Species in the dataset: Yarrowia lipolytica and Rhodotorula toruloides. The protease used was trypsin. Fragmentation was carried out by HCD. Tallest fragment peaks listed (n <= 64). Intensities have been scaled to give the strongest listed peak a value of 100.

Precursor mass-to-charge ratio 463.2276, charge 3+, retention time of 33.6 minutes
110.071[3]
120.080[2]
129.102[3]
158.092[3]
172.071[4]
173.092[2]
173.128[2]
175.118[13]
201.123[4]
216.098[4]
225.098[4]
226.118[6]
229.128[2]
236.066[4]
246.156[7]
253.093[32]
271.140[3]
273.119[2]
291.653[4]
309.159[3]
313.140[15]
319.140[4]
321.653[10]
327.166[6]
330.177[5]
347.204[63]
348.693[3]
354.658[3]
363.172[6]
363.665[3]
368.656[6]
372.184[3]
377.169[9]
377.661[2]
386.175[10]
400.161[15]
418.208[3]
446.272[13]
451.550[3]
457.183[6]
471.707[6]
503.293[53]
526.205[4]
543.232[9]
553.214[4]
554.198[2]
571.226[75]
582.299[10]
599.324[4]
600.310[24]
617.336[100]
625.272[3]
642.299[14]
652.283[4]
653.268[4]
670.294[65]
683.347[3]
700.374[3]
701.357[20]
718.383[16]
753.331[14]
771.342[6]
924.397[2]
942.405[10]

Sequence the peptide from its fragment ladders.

From precursor m/z 463.2276 and charge 3+, the neutral mass comes to 1386.661 Da.

y ladder from the C-terminus, baseline water + proton = 19.018:
y1 175.118: +156.100 = R
y2 246.156: +71.038 = A
y3 347.204: +101.048 = T
y4 446.272: +99.068 = V
y5 503.293: +57.021 = G
y6 617.336: +114.043 = N
y7 718.383: +101.047 = T
Going from the last y ion to the whole peptide (MH+): 669.29 = an unassigned stretch

Series: b; read from: N-terminus; start: a proton (1.007):
b2 253.093: +252.086 = a gap, perhaps D + H
b3 400.161: +147.068 = F
b4 457.183: +57.022 = G
b5 571.226: +114.043 = N
b6 670.294: +99.068 = V
b7 771.342: +101.048 = T
b9 942.405: +171.063 = a gap, perhaps G + N

Combined: <gap 252.086>FGNVTNGVTAR. These steps give only the mass of each gap.

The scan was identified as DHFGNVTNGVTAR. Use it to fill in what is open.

252.086 = DH (calculated 252.086)
The peptide's calculated mass is 1386.664 Da.

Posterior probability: 0.99
Matched peaks: 110.071 imm(H); 120.080 imm(F); 158.092 y1-17; 172.071 int GN; 173.092 int TA; 173.128 int VT-28; 175.118 y1; 201.123 int VT; 216.098 int TN; 225.098 a2; 229.128 y2-17; 246.156 y2; 253.093 b2; 271.140 int GNV; 273.119 int TNG; 319.140 int FGN; 330.177 y3-17; 347.204 y3; 377.169 b7-18(2+); 377.661 b7-17(2+); 386.175 b7(2+); 400.161 b3; 418.208 int FGNV; 446.272 y4; 457.183 b4; 471.707 b9(2+); 503.293 y5; 543.232 a5; 553.214 b5-18; 554.198 b5-17; 571.226 b5; 599.324 y6-18; 600.310 y6-17; 617.336 y6; 642.299 a6; 652.283 b6-18; 653.268 b6-17; 670.294 b6; 700.374 y7-18; 701.357 y7-17; 718.383 y7; 753.331 b7-18; 771.342 b7; 924.397 b9-18; 942.405 b9